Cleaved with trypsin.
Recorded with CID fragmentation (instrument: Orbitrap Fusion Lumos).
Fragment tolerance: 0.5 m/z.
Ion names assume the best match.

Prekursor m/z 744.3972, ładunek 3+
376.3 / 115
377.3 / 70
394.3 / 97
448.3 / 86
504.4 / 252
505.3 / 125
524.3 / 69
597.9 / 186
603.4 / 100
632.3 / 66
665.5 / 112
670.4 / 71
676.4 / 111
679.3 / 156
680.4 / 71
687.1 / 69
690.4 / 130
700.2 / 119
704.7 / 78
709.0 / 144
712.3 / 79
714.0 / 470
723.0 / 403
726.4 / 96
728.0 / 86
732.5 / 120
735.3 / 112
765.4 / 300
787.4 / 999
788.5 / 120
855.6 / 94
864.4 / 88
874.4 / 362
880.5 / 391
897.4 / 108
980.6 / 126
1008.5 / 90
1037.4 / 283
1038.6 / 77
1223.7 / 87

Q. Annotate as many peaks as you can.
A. 376.3 (y1 +K[+229.1629]); 504.4 (y2 +Q); 603.4 (y3 +V); 690.4 (y4 +S); 787.4 (y5 +P); 394.3 (y5^2); 874.4 (y6 +S); 1037.4 (y7 +Y); 1223.7 (y9 +GE); 1008.5 (b7); 597.9 (b9^2 +GE); 679.3 (b10^2 +Y); 723.0 (b11^2 +S); 864.4 (b14^2 +PSV); 524.3 (b8-H2O^2); 670.4 (b10-H2O^2); 714.0 (b11-H2O^2); 855.6 (b14-H2O^2); 788.5 (y5 13C); 1038.6 (y7 13C)

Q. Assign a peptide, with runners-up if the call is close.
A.
* FAGPYDK[+229.1629]GEYSPSVQK[+229.1629] (0.99)

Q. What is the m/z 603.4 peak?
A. m/z 603.4 is labelled y3, which refers to the last 3 residues (VQK), charge 1+.

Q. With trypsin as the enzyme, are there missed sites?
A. Missed after K7; count 1.